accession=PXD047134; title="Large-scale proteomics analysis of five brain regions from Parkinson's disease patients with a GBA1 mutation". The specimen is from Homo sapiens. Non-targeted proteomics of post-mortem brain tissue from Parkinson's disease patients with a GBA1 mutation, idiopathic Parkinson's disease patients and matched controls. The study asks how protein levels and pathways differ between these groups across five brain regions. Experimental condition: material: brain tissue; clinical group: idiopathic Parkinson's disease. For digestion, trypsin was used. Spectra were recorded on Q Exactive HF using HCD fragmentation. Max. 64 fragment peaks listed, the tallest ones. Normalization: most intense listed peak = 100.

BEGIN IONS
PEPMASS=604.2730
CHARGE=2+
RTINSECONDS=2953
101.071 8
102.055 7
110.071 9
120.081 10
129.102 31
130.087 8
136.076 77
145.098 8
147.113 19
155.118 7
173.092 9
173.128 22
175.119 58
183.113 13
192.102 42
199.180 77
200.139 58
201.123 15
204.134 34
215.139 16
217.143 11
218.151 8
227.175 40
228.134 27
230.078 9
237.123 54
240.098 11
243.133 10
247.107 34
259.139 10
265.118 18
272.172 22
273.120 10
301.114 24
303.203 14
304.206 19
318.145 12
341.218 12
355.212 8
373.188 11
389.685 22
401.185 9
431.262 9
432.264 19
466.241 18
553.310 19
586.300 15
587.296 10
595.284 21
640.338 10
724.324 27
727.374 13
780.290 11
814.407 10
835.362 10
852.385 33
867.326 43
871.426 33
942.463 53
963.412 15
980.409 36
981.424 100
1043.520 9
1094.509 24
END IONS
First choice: NLLSC(cam)ENSDR (0.90)
Molecular formula: C46H78N16O20S
Error: +1.3 ppm
Cleavages seen: 4 of 9
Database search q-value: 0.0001
Protein: Glutamate decarboxylase 1 (GAD1, Q99259)
Location: 75-84
Taxon: Homo sapiens
Observed mass: 1206.531 Da
Residues whose order the peaks leave open: N1-L2, C5-D9
Explained peaks:
175.119,y1
200.139,a2
867.326,y7
980.409,y8
228.134,b2
341.218,b3
780.290,y6
273.120,y2-17
102.055,imm(E)